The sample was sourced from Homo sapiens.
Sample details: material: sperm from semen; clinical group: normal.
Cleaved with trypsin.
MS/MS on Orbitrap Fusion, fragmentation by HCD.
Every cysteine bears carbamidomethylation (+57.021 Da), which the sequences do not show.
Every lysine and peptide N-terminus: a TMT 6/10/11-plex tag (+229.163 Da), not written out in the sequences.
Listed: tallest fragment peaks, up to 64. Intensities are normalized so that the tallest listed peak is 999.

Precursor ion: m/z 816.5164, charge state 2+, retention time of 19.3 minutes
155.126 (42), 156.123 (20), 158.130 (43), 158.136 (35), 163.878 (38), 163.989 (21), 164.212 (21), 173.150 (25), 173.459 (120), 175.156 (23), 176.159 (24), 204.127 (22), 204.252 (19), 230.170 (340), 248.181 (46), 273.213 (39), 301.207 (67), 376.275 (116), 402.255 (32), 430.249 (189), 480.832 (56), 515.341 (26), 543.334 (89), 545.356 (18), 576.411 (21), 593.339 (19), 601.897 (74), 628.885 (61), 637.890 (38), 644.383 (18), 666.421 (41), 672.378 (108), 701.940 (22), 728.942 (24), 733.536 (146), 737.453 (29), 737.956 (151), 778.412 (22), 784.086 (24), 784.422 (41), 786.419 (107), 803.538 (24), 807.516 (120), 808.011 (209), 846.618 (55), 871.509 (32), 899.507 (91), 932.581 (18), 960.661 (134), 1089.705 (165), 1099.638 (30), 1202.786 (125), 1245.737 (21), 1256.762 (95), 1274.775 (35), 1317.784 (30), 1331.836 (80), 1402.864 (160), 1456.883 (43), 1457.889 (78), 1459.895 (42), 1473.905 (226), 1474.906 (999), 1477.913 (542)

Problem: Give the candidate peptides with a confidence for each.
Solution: AEIENIKK
How sure: 0.99

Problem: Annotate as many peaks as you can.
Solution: intact tag = 230.170, precursor-NH3²⁺ = 808.011, b2 = 430.249, y5 = 1089.705, y2 = 733.536, y4 = 960.661, y6 = 1202.786, precursor-H2O²⁺ = 807.516, y1 = 376.275, b4 = 672.378, b5 = 786.419, b7 = 1256.762, b6 = 899.507, b3 = 543.334, y7 = 1331.836, y6²⁺ = 601.897, b1 = 301.207, b7²⁺ = 628.885, y4²⁺ = 480.832, y3 = 846.618, y7²⁺ = 666.421, a1 = 273.213, a2 = 402.255, a6 = 871.509, a3 = 515.341, y5²⁺ = 545.356, a4 = 644.383

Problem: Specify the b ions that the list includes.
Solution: b1, b2, b3, b4, b5, b6 and b7.

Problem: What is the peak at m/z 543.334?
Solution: mz=543.334; ion=b3; description=the first 3 residues (AEI), charge 1+